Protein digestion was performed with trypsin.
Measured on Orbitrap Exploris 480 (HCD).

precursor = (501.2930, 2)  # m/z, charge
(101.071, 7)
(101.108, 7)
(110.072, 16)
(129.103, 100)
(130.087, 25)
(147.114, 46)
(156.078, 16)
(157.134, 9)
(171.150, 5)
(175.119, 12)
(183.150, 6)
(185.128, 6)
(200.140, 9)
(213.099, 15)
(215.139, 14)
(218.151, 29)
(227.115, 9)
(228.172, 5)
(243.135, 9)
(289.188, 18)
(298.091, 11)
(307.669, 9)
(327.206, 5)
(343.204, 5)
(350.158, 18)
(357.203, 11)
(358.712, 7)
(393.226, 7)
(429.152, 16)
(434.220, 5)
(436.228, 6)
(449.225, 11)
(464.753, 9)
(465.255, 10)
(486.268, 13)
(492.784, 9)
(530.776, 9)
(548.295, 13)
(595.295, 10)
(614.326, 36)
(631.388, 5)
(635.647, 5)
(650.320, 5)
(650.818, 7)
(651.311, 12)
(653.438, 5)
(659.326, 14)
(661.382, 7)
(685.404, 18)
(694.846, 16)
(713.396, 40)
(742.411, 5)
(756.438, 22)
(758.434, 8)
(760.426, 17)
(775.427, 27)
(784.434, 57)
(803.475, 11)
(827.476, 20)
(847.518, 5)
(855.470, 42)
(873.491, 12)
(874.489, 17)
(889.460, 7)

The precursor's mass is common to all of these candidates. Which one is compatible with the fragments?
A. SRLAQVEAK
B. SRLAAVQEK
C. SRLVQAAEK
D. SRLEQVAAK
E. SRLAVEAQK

It is D, SRLEQVAAK.

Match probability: 99%
Peak assignments: 129.103 [y1-H2O], 784.434 [b7], 147.114 [y1], 855.470 [b8], 713.396 [b6], 614.326 [b5], 218.151 [y2], 130.087 [y1-NH3], 756.438 [a7], 827.476 [a8], 685.404 [a6], 289.188 [y3], 486.268 [b4], 357.203 [b6(2+)], 200.140 [y2-H2O], 307.669 [b5(2+)], 492.784 [precursor-NH3(2+)], 227.115 [b2-NH3], 101.108 [imm(K)], 101.071 [imm(Q)]